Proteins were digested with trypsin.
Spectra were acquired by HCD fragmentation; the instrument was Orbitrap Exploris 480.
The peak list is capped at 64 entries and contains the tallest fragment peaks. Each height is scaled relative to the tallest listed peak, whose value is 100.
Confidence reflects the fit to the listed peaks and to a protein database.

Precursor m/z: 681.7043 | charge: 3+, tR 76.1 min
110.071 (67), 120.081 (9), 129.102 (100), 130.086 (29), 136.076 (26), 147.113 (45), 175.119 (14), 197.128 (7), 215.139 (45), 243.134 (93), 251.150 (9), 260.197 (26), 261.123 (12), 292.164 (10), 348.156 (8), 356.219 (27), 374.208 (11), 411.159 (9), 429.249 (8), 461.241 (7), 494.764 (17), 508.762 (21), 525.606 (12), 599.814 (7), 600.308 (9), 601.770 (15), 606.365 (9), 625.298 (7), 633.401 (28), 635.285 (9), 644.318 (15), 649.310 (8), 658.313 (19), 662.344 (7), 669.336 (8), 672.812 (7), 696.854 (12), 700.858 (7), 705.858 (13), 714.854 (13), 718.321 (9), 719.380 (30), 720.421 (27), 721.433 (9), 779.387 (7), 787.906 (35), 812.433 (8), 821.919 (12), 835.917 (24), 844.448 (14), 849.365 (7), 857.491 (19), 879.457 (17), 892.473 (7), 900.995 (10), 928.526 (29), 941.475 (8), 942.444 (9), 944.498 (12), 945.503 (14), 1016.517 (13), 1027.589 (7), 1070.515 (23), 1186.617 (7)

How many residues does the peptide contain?
Residues: 18.

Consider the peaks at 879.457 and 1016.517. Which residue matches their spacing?
The observed gap, 137.060, agrees with the residue mass of histidine (H), 137.059.

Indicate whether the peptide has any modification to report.
No.

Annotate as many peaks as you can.
- y1 +K, 147.113
- y2 +L, 260.197
- y5 +PYI, 633.401
- y6 +S, 720.421
- y7 +H, 857.491
- y7++, 429.249
- y8 +A, 928.526
- y9 +V, 1027.589
- y13++, 719.380
- y14++ +H, 787.906
- y15++ +L, 844.448
- y16++ +I, 900.995
- b2 +IE, 243.134
- b3 +I, 356.219
- b5 +LH, 606.365
- b8 +GSE, 879.457
- b9 +H, 1016.517
- b9++, 508.762
- b11 +VA, 1186.617
- b12++ +H, 662.344
- b13++ +S, 705.858
- b15++ +PY, 835.917
- b16++ +I, 892.473
- y1-H2O, 129.102
- y1-NH3, 130.086
- y14-NH3++, 779.387
- b13-H2O++, 696.854
- a2, 215.139
- internal LH, 251.150
- internal PY, 261.123
- internal SPY, 348.156
- internal PYI, 374.208
- internal SPYI, 461.241
- Imm-H, 110.071
- Imm-Y, 136.076

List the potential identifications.
IEILHGSEHVAHSPYILK 0.99

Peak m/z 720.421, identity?
The signal at m/z 720.421 corresponds to y6, namely the last 6 residues (SPYILK), charge 1+.

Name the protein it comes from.
Protein O-glucosyltransferase 3 (Poglut3, G5E897), residues 111 to 128.

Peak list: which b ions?
b2, b3, b5, b8, b9, b11, b12, b13, b15 and b16.

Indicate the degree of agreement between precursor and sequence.
Computed m/z 681.7056, giving -1.9 ppm error.